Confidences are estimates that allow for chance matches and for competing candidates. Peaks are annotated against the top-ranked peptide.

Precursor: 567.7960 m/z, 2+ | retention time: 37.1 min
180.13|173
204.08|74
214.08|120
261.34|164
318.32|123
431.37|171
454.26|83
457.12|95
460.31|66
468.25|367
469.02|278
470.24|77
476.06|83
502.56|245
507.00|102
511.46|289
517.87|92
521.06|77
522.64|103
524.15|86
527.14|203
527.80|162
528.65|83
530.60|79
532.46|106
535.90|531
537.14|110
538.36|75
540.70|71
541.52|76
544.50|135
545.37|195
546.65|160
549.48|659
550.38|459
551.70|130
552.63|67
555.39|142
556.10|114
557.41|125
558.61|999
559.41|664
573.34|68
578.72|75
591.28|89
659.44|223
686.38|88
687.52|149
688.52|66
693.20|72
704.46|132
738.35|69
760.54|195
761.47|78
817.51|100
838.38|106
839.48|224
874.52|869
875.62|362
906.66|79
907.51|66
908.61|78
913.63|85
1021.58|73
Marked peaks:
318.32 y(3)
431.37 y(4)
544.50 y(5)
659.44 y(6)
760.54 y(7)
874.52 y(8)
1021.58 y(9)
511.46 y(9)^2+
261.34 b(2)
591.28 b(5)
704.46 b(6)
817.51 b(7)
573.34 b(5)-H2O
686.38 b(6)-H2O
913.63 b(8)-H2O
558.61 precursor-H2O^2+
761.47 y(7) iso1
875.62 y(8) iso1
Leading candidate: IM(+15.99)NTDILNGK - 99%
Elemental formula: C47H83N13O17S
Monoisotopic mass: 1133.5751 Da
Precursor mass error: +2.1 ppm
Share of listed intensity explained: 37%

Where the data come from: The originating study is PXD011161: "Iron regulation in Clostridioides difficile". The specimen is from Clostridioides difficile 050-P50-2011. Sample details: material: cells (cytoplasmic proteome); genotype: wild type; treatment: high iron; dose: 15 µM iron; time: exponential growth phase; medium: Clostridium difficile minimal medium (CDMM). Enzyme: trypsin. Acquisition: CID on LTQ Orbitrap Elite. The fragment scans are low resolution (about ±0.5 m/z).